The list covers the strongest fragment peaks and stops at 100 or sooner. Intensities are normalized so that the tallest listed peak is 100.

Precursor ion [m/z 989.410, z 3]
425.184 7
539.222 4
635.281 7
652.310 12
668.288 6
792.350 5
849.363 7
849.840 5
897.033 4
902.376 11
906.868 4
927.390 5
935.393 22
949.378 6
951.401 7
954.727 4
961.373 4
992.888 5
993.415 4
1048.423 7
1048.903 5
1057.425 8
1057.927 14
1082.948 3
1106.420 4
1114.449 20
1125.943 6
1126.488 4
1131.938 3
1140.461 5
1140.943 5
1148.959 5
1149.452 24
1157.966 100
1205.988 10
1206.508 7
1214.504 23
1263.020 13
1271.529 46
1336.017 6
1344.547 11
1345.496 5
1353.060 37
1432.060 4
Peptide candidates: {"NFYNISNEN(+0.98)GDNTFNNNNNNM(+15.99)DNKK": "95%"}
Chemical formula: C120H176N38O49S
Theoretical neutral mass: 2965.2169 Da
Intensity explained: 81%
Backbone bonds with an ion: 11 of 24
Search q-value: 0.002
Measured neutral mass: 2965.208 Da
Annotation:
  1157.966 y20^2
  1271.529 y22^2
  1353.060 y23^2
  1149.452 y20-NH3^2
  1214.504 y21^2
  935.393 y16^2
  1114.449 y19^2
  1057.927 y18^2+i
  1263.020 y22-NH3^2
  652.310 b5
  902.376 y23^3
  1344.547 y23-NH3^2
  1205.988 y21-NH3^2
  1057.425 y18^2
  849.363 y14^2
  1048.423 y18-H2O^2
  951.401 y24^3
  425.184 b3
  635.281 b5-NH3
  668.288 y11^2
  1148.959 y20-H2O^2
  792.350 y13^2
  1048.903 y18-NH3^2
  539.222 b4

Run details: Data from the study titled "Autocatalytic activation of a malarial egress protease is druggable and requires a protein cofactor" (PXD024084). The sample is from Plasmodium falciparum 3D7. Peptides were generated by digestion with trypsin. Recorded with CID fragmentation (instrument: Orbitrap Fusion Lumos).